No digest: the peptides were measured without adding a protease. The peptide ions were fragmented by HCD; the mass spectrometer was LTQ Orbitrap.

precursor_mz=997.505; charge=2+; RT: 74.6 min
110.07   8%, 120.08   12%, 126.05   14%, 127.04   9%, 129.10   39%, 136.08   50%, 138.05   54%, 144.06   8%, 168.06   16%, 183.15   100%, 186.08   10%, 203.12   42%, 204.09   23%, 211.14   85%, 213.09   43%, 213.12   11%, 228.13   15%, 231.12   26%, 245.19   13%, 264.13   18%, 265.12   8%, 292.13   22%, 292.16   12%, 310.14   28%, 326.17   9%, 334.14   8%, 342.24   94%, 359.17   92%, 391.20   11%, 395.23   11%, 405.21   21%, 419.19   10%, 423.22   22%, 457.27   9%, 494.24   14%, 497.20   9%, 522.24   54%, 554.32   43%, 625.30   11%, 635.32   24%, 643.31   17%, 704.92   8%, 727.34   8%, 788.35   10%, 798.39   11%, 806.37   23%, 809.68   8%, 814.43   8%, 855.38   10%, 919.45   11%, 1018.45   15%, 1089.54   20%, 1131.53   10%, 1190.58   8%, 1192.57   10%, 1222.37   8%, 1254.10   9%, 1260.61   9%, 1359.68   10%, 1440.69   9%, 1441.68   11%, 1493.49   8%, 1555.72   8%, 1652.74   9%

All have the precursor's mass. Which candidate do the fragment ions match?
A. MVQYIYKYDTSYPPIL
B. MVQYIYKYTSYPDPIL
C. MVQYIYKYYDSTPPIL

B, MVQYIYKYTSYPDPIL. Matching b and y ions: 11 for A, 14 for B and 11 for C.

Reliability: high, 99%
Explained peaks: 136.08: Y immonium, 203.12: a2, 231.12: b2, 245.19: y2, 310.14: internal PDP, 326.17: internal DPI, 342.24: y3, 359.17: b3, 391.20: internal VQY, 405.21: internal QYI, 423.22: internal PDPI, 457.27: y4, 494.24: a4, 522.24: b4, 554.32: y5, 635.32: b5, 798.39: b6, 1089.54: b8, 1190.58: b9, 1260.61: b10-NH3, 1359.68: y11, 1440.69: b11, 1441.68: b11+i, 1652.74: b13